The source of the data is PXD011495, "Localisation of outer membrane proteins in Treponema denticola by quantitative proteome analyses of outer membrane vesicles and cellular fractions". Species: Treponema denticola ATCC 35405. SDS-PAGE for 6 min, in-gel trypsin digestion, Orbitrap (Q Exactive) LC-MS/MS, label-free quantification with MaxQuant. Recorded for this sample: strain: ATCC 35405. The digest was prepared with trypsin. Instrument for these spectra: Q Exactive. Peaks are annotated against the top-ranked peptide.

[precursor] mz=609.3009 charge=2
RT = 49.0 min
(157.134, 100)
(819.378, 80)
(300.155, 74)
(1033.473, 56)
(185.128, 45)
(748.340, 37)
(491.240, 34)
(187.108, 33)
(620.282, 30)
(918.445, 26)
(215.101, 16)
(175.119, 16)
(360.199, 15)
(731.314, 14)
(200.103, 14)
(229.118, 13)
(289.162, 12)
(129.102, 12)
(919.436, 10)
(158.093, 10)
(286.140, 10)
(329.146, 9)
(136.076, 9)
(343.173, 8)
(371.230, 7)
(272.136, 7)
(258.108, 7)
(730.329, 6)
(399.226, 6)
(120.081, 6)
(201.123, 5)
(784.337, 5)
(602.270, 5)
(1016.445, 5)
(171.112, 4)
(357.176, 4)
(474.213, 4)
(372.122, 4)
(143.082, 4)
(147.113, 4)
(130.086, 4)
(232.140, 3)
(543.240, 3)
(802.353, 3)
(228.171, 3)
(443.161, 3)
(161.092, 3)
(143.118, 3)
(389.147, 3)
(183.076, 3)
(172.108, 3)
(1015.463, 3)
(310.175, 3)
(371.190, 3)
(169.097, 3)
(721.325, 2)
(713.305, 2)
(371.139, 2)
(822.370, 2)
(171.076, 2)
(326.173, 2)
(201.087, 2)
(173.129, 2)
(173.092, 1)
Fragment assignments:
ion	m/z
y1 +R	175.119
y2 +G	232.140
y3 +G	289.162
y4 +A	360.199
y5 +M	491.240
y6 +E	620.282
y7 +Q	748.340
y8 +A	819.378
y9 +V	918.445
y10 +D	1033.473
b2 +AI	185.128
b3 +D	300.155
b4 +V	399.226
y1-NH3	158.093
y3-NH3	272.136
y4-NH3	343.173
y5-NH3	474.213
y6-H2O	602.270
y7-H2O	730.329
y7-NH3	731.314
y8-NH3	802.353
y10-H2O	1015.463
y10-NH3	1016.445
a2	157.134
a4	371.230
internal VA-CO	143.118
internal VA	171.112
internal AQ-CO	172.108
internal DV-CO	187.108
internal AQ	200.103
internal ID-CO	201.123
internal DV	215.101
internal ID	229.118
internal QE	258.108
internal DVA	286.140
internal AQE	329.146
internal QEM-H2O	371.139
internal QEM	389.147
Likeliest peptide: AIDVAQEMAGGR (very high, 99%)
Modified residues: none
Monoisotopic mass: 1216.5870 Da
Precursor error: +0.2 ppm
Explained intensity: 88%
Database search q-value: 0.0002
Protein: BON domain-containing protein (TDE_0009, Q73RS6)
Protein positions: 246-257
Protein's organism: Treponema denticola
Precursor neutral mass: 1216.587 Da
Order taken from the database: A1-I2